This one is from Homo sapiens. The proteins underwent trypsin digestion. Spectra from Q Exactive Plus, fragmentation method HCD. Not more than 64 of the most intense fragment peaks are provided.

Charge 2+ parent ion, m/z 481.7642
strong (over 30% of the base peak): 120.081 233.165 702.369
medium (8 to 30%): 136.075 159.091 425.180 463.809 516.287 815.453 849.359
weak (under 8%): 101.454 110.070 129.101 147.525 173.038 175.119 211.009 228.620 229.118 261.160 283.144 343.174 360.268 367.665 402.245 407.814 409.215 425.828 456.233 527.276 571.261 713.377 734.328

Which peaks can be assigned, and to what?
175.119 (y1), 402.245 (y3), 516.287 (y4), 702.369 (y5), 815.453 (y6), 261.160 (b2), 343.174 (y5-NH3^2), 233.165 (a2), 120.081 (imm(F)), 159.091 (imm(W))

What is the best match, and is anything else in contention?
FLWNQVR - 99%

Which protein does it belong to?
Centrosomal protein of 97 kDa (CEP97, Q8IW35), residues 627 to 633.